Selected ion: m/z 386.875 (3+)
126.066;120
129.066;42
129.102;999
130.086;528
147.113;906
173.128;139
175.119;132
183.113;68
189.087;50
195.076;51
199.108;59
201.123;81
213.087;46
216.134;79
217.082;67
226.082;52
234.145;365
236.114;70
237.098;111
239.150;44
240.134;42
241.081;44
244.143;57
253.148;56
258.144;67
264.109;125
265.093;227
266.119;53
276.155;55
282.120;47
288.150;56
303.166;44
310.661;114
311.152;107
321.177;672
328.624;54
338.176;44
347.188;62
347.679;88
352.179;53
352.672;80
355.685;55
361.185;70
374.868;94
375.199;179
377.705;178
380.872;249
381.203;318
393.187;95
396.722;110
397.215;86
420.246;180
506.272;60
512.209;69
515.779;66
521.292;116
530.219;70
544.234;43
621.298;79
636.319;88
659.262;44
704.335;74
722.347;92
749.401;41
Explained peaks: {"y1": 147.11, "y2": 234.15, "y3": 321.18, "y4": 420.25, "y5": 521.29, "y6": 636.32, "y7": 749.40, "y9²⁺": 515.78, "b2": 282.12, "y1-H2O": 129.10, "y1-NH3": 130.09, "y2-H2O": 216.13, "y3-H2O": 303.17, "b2-H2O": 264.11, "b2-NH3": 265.09, "b3-NH3": 393.19, "b4-NH3": 506.27, "b4-H2O²⁺": 253.15, "b5-NH3": 621.30, "b5-H2O²⁺": 310.66, "b5-NH3²⁺": 311.15, "b6-NH3": 722.35, "b6-H2O²⁺": 361.19, "precursor-H2O³⁺": 380.87, "precursor-NH3³⁺": 381.20, "TV-CO internal": 173.13, "TV-H2O internal": 183.11, "DT-CO internal": 189.09, "TV internal": 201.12, "DT internal": 217.08}
Sequence: QH(ox)KLDTVSSK
P(correct): 0.90
Molecular formula: C48H83N15O18
Share of listed intensity explained: 71%
Bond coverage: 9 of 9
Protein's organism: Homo sapiens
Order taken from the database: none

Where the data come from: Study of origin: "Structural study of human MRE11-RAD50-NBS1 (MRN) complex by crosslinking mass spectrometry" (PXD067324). The sample under study is from Homo sapiens. Crosslinking mass spectrometry of purified recombinant human MRE11-RAD50-NBS1 (MRN) complex bound to DNA in the presence of ATM, to support cryo-EM structural models of DNA end sensing. One crosslinked gel sample was injected twice with two stepped collision energy settings. The digesting enzyme was trypsin. The spectra were recorded on Orbitrap Exploris 480. Fragment m/z values are singly charged equivalents where a charge could be assigned, and as recorded otherwise.